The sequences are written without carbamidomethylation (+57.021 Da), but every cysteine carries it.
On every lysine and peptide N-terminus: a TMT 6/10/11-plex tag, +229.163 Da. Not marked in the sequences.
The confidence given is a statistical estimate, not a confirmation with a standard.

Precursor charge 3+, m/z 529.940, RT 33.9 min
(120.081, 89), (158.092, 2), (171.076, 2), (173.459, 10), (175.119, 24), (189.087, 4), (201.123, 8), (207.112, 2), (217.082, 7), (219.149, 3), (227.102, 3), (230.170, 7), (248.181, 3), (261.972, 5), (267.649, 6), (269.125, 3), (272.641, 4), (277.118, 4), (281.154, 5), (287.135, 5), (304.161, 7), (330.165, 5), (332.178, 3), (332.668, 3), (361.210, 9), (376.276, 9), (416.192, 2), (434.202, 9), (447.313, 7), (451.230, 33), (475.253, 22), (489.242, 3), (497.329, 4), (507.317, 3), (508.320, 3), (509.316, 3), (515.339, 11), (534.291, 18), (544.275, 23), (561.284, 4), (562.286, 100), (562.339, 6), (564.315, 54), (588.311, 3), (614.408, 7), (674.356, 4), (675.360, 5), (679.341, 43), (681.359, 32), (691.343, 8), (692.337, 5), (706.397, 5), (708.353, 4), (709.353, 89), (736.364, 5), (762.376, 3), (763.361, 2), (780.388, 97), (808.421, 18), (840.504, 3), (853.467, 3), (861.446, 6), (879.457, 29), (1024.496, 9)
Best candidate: MNSFVTDIFER, very strong, 99%
PTMs: only the fixed ones; Formula: C68[13C]4H111N16[15N]O21S; Calculated mass: 1586.7966 Da; Explained intensity: 84%; Cleavages seen: 10 of 10; Protein: Histone H2B type 1-A (H2BC1, Q96A08); Residues: 64-74; Protein's organism: Homo sapiens; Neutral mass: 1586.798 Da; Cleavage: one end was not made by the enzyme
Matched peaks:
(120.081, 89) "F immonium", (158.092, 2) "y(1)-NH3", (171.076, 2) "?", (173.459, 10) "?", (175.119, 24) "y(1)", (189.087, 4) "int(TD-CO)", (201.123, 8) "int(VT)", (207.112, 2) "?", (217.082, 7) "int(TD)", (219.149, 3) "?", (227.102, 3) "?", (230.170, 7) "tag ion", (248.181, 3) "?", (261.972, 5) "?", (267.649, 6) "?", (269.125, 3) "?", (272.641, 4) "?", (277.118, 4) "int(FE)", (281.154, 5) "?", (287.135, 5) "y(2)-NH3", (304.161, 7) "y(2)", (330.165, 5) "int(TDI)", (332.178, 3) "?", (332.668, 3) "?", (361.210, 9) "b(1)", (376.276, 9) "?", (416.192, 2) "?", (434.202, 9) "y(3)-NH3", (447.313, 7) "?", (451.230, 33) "y(3)", (475.253, 22) "b(2)", (489.242, 3) "?", (497.329, 4) "?", (507.317, 3) "?", (508.320, 3) "?", (509.316, 3) "?", (515.339, 11) "?", (534.291, 18) "a(3)", (544.275, 23) "b(3)-H2O", (561.284, 4) "?", (562.286, 100) "b(3)", (562.339, 6) "?", (564.315, 54) "y(4)", (588.311, 3) "?", (614.408, 7) "?", (674.356, 4) "?", (675.360, 5) "?", (679.341, 43) "y(5)", (681.359, 32) "a(4)", (691.343, 8) "b(4)-H2O", (692.337, 5) "?", (706.397, 5) "?", (708.353, 4) "?", (709.353, 89) "b(4)", (736.364, 5) "?", (762.376, 3) "y(6)-H2O", (763.361, 2) "y(6)-NH3", (780.388, 97) "y(6)", (808.421, 18) "b(5)", (840.504, 3) "?", (853.467, 3) "?", (861.446, 6) "y(7)-H2O", (879.457, 29) "y(7)", (1024.496, 9) "b(7)"

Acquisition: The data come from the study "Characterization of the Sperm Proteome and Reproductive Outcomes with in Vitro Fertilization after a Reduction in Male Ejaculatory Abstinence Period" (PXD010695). The origin of the sample is Homo sapiens. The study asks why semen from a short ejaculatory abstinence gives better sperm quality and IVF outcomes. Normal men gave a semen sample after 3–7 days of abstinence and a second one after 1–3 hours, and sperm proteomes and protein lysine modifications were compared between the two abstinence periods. Sample details: material: sperm from semen; clinical group: normal. The peptides come from proteins digested with trypsin. The spectra come from Orbitrap Fusion, and fragmentation was by HCD.